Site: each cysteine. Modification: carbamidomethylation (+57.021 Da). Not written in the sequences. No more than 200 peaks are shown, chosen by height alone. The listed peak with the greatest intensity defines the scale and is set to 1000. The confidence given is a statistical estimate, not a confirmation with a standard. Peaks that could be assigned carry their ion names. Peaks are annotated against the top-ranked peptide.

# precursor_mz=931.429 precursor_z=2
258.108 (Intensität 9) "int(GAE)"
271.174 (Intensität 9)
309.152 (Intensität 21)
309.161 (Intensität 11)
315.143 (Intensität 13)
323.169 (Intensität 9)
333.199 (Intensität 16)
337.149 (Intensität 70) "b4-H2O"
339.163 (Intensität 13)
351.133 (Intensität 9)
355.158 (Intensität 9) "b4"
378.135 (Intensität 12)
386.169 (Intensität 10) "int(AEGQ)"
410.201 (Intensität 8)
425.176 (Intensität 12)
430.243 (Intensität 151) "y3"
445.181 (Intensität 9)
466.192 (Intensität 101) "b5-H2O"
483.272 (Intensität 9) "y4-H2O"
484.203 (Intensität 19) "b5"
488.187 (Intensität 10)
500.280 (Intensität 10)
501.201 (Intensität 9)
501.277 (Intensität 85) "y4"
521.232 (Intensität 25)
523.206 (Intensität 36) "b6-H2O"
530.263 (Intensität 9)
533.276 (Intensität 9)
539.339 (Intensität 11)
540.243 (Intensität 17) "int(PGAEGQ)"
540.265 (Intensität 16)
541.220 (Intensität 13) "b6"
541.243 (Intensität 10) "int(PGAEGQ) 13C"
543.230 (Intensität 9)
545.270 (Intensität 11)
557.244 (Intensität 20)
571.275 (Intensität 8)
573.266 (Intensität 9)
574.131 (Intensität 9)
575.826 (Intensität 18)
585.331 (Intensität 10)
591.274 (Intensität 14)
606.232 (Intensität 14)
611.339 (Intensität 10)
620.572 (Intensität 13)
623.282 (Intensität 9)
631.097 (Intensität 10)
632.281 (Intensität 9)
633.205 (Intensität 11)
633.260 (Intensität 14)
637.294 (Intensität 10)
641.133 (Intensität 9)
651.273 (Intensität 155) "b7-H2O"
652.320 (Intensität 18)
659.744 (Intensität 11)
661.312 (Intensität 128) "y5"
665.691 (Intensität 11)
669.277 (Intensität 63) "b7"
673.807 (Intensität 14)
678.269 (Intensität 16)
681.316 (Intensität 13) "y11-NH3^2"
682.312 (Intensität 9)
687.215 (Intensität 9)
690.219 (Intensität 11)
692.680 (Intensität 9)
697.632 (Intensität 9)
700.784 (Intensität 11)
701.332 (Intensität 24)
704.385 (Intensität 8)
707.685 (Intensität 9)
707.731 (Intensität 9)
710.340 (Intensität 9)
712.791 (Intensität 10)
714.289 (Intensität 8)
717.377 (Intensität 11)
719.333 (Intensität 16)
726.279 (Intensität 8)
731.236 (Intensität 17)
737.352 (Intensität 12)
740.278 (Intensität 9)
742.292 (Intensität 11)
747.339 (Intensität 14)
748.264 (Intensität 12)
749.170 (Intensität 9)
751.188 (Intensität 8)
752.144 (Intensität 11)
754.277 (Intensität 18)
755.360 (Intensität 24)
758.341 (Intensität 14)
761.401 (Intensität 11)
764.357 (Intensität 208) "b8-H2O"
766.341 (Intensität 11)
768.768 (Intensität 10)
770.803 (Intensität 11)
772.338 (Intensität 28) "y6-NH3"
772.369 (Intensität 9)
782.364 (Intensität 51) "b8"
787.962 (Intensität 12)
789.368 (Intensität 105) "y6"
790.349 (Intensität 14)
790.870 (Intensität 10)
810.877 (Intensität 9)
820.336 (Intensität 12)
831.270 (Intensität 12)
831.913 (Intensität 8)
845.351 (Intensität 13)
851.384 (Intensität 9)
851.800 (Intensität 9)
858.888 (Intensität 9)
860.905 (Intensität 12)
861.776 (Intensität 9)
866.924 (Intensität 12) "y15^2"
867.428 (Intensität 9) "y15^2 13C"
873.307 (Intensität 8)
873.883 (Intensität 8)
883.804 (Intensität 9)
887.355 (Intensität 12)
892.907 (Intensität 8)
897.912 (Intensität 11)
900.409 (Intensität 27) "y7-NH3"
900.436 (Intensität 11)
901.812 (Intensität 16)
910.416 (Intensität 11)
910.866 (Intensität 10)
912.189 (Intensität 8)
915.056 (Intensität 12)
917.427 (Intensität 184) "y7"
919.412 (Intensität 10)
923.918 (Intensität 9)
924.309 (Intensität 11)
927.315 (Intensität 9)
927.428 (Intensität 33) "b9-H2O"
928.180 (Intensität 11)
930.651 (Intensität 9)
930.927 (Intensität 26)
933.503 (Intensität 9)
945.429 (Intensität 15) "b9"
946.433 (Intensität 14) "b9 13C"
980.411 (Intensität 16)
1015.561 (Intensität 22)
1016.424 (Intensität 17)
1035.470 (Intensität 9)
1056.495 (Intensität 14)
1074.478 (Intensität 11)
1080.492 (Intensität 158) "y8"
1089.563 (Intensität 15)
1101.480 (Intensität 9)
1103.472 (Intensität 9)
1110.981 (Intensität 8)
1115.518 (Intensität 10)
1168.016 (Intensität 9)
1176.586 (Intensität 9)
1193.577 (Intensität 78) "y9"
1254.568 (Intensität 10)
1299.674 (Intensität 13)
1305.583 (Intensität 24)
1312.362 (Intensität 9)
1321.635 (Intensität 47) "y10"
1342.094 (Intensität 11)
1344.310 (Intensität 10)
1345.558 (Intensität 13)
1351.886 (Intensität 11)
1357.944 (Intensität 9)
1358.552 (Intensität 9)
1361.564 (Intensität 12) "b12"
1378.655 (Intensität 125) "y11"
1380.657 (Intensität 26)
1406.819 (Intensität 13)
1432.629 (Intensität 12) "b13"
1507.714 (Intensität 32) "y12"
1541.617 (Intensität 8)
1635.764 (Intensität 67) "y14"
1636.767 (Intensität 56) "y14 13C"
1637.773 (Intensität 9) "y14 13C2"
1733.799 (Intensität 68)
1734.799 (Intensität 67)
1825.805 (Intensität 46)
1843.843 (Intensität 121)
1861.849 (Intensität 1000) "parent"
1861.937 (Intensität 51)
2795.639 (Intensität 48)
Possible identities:
1. EPGAEGQLYQQCAPWK (confident)
Modified residues: only the fixed ones | Chemical formula: C82H120N22O26S | Calculated mass: 1860.8465 Da | Cleavages seen: 12 of 15

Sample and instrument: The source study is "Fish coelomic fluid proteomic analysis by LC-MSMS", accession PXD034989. Peptides were produced with trypsin as the protease. MS used: timsTOF Pro.